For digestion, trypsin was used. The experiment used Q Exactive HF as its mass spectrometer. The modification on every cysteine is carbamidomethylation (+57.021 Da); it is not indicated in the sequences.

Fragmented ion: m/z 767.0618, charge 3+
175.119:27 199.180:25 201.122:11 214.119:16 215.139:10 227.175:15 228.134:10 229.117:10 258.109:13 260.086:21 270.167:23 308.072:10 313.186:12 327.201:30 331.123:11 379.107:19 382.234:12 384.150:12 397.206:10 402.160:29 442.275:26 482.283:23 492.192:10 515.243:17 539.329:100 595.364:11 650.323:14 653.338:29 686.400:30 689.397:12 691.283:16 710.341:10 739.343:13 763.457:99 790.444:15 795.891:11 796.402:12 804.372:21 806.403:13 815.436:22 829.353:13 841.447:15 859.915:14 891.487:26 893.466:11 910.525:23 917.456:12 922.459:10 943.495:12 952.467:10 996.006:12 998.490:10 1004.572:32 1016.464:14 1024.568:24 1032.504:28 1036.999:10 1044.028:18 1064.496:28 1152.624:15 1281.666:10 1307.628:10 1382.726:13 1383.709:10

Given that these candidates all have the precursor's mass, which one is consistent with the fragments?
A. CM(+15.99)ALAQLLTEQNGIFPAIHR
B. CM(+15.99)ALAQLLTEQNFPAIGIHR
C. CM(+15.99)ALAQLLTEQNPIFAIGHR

CM(+15.99)ALAQLLTEQNFPAIGIHR, labeled B. The number of matched b and y ions is 12 for A, 16 for B and 13 for C.

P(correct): 99%
Labelled peaks:
- 175.119: y1
- 482.283: y4
- 595.364: y5
- 763.457: y7
- 382.234: y7++
- 910.525: y8
- 1024.568: y9
- 1152.624: y10
- 1281.666: y11
- 1382.726: y12
- 308.072: b2
- 379.107: b3
- 492.192: b4
- 691.283: b6
- 804.372: b7
- 917.456: b8
- 313.186: int LAQ